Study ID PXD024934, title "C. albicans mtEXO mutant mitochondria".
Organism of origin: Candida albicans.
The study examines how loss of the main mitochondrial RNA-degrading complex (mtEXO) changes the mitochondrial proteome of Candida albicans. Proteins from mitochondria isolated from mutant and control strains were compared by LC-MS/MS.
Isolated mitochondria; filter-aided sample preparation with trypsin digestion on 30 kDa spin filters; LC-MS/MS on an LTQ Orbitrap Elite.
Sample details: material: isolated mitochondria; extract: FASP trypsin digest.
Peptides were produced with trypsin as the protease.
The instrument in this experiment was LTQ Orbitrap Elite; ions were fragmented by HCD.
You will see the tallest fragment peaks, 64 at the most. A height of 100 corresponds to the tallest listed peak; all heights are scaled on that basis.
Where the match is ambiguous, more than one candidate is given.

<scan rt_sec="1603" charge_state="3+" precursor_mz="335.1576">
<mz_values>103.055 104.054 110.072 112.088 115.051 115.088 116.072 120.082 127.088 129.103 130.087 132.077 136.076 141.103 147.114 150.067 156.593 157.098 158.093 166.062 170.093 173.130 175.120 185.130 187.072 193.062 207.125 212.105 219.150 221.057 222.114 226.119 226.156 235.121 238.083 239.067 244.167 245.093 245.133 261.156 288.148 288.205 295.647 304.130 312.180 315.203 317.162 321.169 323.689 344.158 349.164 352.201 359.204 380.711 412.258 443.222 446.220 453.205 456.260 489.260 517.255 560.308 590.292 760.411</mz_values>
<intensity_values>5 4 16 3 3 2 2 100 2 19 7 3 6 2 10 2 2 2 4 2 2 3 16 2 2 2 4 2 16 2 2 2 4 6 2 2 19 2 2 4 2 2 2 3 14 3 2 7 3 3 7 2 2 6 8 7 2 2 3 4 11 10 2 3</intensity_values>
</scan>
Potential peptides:
#1 NQGNFMHR, probability 95%
Modified residues: none | Molecular formula: C41H62N16O12S | Matched intensity: 44% | Organism: Candida albicans | Neutral mass: 1002.451 Da
Peaks accounted for: 120.082 imm(F), 175.120 y1, 110.072 imm(H), 312.180 y2, 443.222 y3, 104.054 imm(M), 158.093 y1-NH3, 112.088 imm(R-NH3), 344.158 y5-NH3++, 590.292 y4, 156.593 y2++, 295.647 y4++, 222.114 y3++